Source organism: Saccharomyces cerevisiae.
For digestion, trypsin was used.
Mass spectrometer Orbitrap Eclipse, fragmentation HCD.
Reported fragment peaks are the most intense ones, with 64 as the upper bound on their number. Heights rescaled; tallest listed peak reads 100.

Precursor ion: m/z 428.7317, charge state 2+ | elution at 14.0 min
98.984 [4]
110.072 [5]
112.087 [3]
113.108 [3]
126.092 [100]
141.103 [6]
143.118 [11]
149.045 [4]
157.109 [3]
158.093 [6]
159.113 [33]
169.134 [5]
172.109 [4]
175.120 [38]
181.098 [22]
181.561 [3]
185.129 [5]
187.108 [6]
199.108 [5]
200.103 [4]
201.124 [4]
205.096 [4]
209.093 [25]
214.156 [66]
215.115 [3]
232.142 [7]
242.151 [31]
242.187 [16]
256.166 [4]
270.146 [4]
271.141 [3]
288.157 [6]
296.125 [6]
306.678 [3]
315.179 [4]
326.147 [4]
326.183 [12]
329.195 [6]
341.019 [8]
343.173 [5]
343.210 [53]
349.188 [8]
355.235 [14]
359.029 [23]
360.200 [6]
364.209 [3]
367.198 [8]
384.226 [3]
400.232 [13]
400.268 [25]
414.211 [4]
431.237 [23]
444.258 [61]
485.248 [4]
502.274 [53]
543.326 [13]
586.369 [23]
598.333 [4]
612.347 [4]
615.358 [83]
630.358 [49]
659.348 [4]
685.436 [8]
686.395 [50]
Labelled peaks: 112.087 (imm. R-NH3), 157.109 (y1-H2O), 158.093 (y1-NH3), 175.120 (y1), 199.108 (a2), 209.093 (b2-H2O), 270.146 (int TPA), 288.157 (int SVT), 296.125 (b3-H2O), 306.678 (y6-H2O^2), 326.183 (y3-NH3), 343.210 (y3), 364.209 (y7^2), 444.258 (y4), 543.326 (y5), 612.347 (y6-H2O), 630.358 (y6)
Suggested sequence: EPSVTPAR (0.99)
Elemental formula: C36H61N11O13 | Precursor error: +4.5 ppm | Protein match: Protein SLA2 (SLA2, P33338) | Protein positions: 282-289 | Measured neutral mass: 855.449 Da | Residues the ladder does not order: P6-A7